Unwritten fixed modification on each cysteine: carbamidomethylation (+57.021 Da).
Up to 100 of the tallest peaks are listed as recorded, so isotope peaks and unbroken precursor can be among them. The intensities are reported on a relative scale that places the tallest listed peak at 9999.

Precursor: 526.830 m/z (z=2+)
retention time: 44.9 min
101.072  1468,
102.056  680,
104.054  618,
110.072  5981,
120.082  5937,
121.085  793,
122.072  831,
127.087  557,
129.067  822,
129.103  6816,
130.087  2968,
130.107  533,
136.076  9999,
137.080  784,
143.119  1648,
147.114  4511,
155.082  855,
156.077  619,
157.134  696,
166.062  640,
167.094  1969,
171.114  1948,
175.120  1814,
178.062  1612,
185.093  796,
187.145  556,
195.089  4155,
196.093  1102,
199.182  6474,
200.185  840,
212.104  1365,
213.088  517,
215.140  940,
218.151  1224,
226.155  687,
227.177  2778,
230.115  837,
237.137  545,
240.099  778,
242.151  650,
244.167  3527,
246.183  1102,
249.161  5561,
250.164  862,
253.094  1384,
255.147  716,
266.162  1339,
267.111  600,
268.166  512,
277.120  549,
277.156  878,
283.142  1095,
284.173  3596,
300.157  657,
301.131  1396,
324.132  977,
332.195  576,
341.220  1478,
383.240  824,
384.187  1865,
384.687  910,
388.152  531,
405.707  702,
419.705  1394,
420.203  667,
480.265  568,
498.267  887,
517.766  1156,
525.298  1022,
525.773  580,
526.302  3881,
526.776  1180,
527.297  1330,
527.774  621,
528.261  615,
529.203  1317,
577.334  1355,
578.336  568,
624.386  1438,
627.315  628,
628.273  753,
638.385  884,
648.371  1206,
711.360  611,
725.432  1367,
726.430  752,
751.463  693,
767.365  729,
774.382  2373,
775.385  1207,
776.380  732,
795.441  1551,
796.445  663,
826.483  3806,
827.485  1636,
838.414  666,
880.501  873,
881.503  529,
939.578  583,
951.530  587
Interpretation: ILTTGALVHK
Confidence in the match: very high
Monoisotopic mass: 1051.6390 Da; Intensity explained: 33%; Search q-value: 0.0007; Protein: Mitofusin (FZO1, Q59P94); Protein positions: 727-736; Organism: Candida albicans; Order taken from the database: G5-L7
Ions assigned: Imm-H at 110.072, y1-H2O at 129.103, y1-NH3 at 130.087, y1-H2O iso1 at 130.107, y1 at 147.114, a2 at 199.182, a2 iso1 at 200.185, internal TGA-H2O at 212.104, b2 at 227.177, internal TGA at 230.115, internal GAL at 242.151, y2-H2O at 266.162, y2 at 284.173, internal GALV at 341.220, y3 at 383.240, y6 at 624.386, y7 at 725.432, y7 iso1 at 726.430, y8 at 826.483, y8 iso1 at 827.485

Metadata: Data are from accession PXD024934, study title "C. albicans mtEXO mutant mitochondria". Sample origin: Candida albicans. Sample conditions: material: isolated mitochondria; extract: FASP trypsin digest. Enzymatic digestion was performed using trypsin. Fragmentation by HCD; spectra measured on LTQ Orbitrap Elite.